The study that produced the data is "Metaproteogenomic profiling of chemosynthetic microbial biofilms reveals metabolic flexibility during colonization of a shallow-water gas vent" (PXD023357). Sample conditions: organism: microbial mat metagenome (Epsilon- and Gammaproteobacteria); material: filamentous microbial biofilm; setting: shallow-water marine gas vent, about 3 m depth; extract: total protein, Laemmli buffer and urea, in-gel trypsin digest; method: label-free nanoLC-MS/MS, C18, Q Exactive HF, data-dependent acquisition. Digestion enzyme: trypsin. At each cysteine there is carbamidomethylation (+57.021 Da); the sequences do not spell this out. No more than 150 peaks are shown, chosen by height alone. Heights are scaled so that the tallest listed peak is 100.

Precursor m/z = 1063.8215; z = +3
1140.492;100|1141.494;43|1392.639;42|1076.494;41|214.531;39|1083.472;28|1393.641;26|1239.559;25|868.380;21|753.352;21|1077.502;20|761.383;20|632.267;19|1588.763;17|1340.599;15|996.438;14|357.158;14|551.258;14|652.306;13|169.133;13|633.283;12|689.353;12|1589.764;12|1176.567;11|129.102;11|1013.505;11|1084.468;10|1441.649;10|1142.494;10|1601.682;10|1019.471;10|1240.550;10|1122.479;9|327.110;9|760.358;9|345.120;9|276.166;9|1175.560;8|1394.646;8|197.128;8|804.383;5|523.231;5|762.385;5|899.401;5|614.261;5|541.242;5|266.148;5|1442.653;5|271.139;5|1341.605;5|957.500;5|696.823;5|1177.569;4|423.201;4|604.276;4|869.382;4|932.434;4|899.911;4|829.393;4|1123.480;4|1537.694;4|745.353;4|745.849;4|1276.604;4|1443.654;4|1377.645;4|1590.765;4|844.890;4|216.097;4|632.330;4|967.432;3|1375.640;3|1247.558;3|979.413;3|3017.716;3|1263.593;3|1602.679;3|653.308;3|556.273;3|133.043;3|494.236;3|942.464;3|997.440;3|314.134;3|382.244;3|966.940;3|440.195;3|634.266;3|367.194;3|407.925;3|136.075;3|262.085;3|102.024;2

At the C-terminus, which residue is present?
Arginine (R).

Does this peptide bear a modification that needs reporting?
Yes (oxidation on M29).

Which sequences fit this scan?
ASGMEGVKPGVYSEPVCTTVGSQDTTGAM(ox)TR, probability 99%

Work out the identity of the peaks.
- Imm-C(cam), 133.043
- Imm-Y, 136.075
- int. PV-CO, 169.133
- int. PV, 197.128
- b3, 216.097
- int. CT, 262.085
- y2, 276.166
- int. SEP, 314.134
- int. PVC, 357.158
- int. GVKP, 382.244
- y3, 423.201
- y4, 494.236
- y5, 551.258
- a7, 604.276
- b7-H2O, 614.261
- b7, 632.267
- int. PGVYSE, 633.283
- y6, 652.306
- y6+i, 653.308
- y7-CH4SO, 689.353
- b14^2, 696.823
- b15^2, 745.353
- b15^2+i, 745.849
- y7, 753.352
- b8, 760.358
- y8-CH4SO, 804.383
- y8, 868.380
- y8+i, 869.382
- y17^2, 899.401
- y9-CH4SO, 932.434
- b19-H2O^2, 966.940
- y9-NH3, 979.413
- y9, 996.438
- y9+i, 997.440
- b11, 1013.505
- y10-CH4SO, 1019.471
- y11-CH4SO, 1076.494
- y11-CH4SO+i, 1077.502
- y10, 1083.472
- y10+i, 1084.468
- y11-H2O, 1122.479
- y11-H2O+i, 1123.480
- y11, 1140.492
- y11+i, 1141.494
- y11+2i, 1142.494
- y12-CH4SO, 1175.560
- b12, 1176.567
- b12+i, 1177.569
- y12, 1239.559
- b13, 1263.593
- y13-CH4SO, 1276.604
- y13, 1340.599
- y13+i, 1341.605
- b14, 1392.639
- b14+i, 1393.641
- b14+2i, 1394.646
- y14, 1441.649
- y14+i, 1442.653
- y14+2i, 1443.654
- y15-CH4SO, 1537.694
- b16, 1588.763
- b16+i, 1589.764
- b16+2i, 1590.765
- y15, 1601.682
- y15+i, 1602.679

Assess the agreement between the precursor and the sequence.
With a calculated m/z of 1063.8214, the error comes to +0.1 ppm.

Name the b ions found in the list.
b3, b7, b8, b11, b12, b13, b14, b15 and b16.